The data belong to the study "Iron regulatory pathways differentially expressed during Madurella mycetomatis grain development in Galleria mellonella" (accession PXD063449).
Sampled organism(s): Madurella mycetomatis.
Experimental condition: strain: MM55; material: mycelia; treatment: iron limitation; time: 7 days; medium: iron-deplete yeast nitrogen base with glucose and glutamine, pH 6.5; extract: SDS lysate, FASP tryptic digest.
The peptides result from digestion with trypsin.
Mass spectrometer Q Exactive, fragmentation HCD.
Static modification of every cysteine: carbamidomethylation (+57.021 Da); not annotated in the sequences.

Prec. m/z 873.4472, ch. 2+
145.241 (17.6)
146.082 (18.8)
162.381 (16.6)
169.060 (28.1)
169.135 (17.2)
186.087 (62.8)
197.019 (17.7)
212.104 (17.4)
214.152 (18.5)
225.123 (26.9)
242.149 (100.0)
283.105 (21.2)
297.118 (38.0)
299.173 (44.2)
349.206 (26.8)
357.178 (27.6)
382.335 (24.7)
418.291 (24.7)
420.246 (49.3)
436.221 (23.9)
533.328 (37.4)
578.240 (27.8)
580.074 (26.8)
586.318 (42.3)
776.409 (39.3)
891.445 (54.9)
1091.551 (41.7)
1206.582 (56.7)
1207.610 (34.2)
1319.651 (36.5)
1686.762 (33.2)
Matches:
  LQGQIDSLDNELATTK - 99%
Molecular formula: C73H124N20O29
Error: -2.6 ppm
Matched intensity: 59%
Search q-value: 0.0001
From protein: Nucleoprotein TPR (MMYC01_208389, A0A175W0V3)
Protein positions: 849-864
Neutral mass: 1744.880 Da
Residues the ladder does not order: L1-Q2, S7-L8, N10-E11, T14-K16
Matched peaks: y3 = 349.206, y4 = 420.246, y5 = 533.328, y7 = 776.409, y8 = 891.445, y10 = 1091.551, y11 = 1206.582, y12 = 1319.651, b2 = 242.149, b3 = 299.173, b2-NH3 = 225.123, a2 = 214.152, internal QG = 186.087, internal QID = 357.178